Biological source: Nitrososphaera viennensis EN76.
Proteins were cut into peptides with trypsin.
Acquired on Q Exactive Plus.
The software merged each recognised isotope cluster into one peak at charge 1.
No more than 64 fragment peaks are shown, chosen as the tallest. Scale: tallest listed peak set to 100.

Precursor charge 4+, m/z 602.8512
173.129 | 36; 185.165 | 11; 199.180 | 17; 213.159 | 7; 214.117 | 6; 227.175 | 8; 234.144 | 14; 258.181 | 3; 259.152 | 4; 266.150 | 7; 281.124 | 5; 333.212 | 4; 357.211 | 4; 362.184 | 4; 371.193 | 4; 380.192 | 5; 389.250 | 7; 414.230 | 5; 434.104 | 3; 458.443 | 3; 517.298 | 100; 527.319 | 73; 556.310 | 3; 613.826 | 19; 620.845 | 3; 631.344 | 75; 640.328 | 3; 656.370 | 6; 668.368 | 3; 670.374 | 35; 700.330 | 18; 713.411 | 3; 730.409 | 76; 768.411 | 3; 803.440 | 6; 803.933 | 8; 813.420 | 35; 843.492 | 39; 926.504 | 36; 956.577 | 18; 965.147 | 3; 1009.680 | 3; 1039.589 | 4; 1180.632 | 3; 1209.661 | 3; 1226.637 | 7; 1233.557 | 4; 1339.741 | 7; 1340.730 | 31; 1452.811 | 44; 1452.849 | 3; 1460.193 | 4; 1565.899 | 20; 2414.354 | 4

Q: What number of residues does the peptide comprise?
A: Residues: 22.

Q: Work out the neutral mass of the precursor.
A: By the relation M = (m/z − 1.00728) × 4, M is 2407.376 Da.

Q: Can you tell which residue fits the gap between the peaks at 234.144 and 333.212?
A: They sit 99.068 apart, and that matches valine (V) (residue mass 99.068).

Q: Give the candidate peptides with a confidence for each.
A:
1. LDKGLPKEDMVLILLVNPSVSK | almost certain

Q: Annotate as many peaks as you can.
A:
  517.298 y5+
  730.409 y7+
  631.344 y6+
  527.319 b5+
  1452.811 b13+
  843.492 y8+
  670.374 b12++
  1565.899 b14+
  613.826 b11++
  956.577 y9+
  700.330 PKEDMV internal
  199.180 LI-CO internal
  234.144 y2+
  185.165 VL-CO internal
  227.175 LI internal
  213.159 VL internal
  1226.637 b11+
  1339.741 b12+
  214.117 VN internal
  414.230 b4+
  333.212 y3+
  357.211 b3+
  371.193 PSVS internal
  259.152 y5++